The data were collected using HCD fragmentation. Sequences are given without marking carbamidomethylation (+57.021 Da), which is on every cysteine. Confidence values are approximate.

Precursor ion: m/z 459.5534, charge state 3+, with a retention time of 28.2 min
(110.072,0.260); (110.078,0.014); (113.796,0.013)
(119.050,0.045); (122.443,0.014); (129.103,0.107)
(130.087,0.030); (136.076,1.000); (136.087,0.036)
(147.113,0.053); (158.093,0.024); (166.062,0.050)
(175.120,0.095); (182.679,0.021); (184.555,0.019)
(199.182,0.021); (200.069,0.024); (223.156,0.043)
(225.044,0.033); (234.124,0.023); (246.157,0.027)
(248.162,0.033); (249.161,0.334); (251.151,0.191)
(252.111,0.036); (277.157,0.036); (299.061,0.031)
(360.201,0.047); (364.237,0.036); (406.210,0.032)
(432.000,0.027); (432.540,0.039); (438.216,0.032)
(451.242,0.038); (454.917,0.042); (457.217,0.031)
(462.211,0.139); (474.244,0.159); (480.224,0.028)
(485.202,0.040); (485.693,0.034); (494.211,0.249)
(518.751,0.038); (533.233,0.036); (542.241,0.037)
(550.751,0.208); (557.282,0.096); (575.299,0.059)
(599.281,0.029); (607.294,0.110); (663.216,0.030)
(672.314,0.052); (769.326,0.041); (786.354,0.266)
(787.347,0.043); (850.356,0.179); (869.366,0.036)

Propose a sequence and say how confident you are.
YLLHNDM(+15.99)NNAR
Estimated confidence: very high

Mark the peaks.
110.07  H immonium
136.08  Y immonium
158.09  y1-NH3
175.12  y1
223.16  int(LH-CO)
246.16  y2
249.16  a2
251.15  int(LH)
252.11  int(HN)
277.16  b2
360.20  y3
364.24  int(LLH)
438.22  precursor-CH4SO^3+
457.22  y4-NH3
462.21  y8-CH4SO^2+
474.24  y4
480.22  int(LHND)
485.20  y8-H2O^2+
485.69  y8-NH3^2+
494.21  y8^2+
518.75  y9-CH4SO^2+
542.24  y9-NH3^2+
550.75  y9^2+
557.28  y5-CH4SO
607.29  y10^2+
672.31  y6-CH4SO
786.35  y7-CH4SO
850.36  y7

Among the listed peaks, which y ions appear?
y1, y2, y3, y4, y7, y8, y9 and y10.

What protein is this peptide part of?
COP9 signalosome complex subunit 8 (COPS8, Q99627), residues 44 to 54.